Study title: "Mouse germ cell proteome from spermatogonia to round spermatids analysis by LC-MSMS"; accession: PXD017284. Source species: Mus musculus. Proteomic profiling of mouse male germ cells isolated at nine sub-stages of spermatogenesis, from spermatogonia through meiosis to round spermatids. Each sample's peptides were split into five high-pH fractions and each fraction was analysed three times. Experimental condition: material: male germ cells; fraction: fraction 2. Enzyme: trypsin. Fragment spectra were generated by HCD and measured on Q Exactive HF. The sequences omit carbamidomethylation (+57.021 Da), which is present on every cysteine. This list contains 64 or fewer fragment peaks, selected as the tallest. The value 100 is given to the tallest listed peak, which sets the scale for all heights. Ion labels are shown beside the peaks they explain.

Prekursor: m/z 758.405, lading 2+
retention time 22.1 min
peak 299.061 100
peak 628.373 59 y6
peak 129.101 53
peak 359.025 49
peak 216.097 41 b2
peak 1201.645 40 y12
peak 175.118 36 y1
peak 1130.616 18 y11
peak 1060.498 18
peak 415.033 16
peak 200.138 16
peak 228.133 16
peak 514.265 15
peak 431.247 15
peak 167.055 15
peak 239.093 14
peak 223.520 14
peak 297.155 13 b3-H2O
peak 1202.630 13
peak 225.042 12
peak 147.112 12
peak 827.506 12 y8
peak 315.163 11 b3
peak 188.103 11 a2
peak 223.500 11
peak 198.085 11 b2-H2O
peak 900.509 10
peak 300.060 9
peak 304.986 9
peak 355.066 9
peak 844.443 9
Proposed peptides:
1) NTVASSEAKPAATIR (90%)
Matched intensity: 37%
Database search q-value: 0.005
From protein: Nuclear factor related to kappa-B-binding protein (Nfrkb, Q6PIJ4)
Position in protein: 1072-1086
Protein's organism: Mus musculus
Observed mass: 1514.795 Da
Order not shown by the fragments: N1-T2, S5-E7, A8-K9, P10-I14